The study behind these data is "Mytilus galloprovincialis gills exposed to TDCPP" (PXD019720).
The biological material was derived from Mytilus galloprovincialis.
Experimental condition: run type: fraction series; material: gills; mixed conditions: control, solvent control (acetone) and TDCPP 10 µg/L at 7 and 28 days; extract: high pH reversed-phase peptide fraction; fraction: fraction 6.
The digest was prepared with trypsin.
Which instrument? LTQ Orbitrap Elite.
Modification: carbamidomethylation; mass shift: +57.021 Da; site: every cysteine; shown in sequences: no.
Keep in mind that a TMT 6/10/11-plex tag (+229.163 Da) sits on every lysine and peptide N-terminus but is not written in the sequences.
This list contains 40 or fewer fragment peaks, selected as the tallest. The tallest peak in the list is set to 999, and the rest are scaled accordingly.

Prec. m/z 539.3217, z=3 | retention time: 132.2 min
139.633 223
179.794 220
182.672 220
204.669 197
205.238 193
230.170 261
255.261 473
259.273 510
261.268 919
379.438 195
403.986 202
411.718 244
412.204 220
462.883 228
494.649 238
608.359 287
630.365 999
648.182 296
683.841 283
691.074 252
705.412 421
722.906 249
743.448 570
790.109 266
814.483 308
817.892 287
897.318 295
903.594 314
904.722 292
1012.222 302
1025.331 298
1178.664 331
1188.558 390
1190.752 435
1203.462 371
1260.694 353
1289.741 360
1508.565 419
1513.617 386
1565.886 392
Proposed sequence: EISALAPPTMK
How sure: 0.99
Lower-ranked matches: none found
Modifications: only the fixed ones
Chemical formula: C67[13C]8H128N14[15N]2O20S
Calculated monoisotopic mass: 1614.9421 Da
Precursor mass error: +0.7 ppm
Intensity explained: 21%
Cleavages seen: 5 of 10
Order not fixed by the main ion series: E1-A4, T9-K11
Marked peaks:
230.170	tag ion
608.359	y3+
630.365	b4+
705.412	y4+
743.448	b5+
814.483	b6+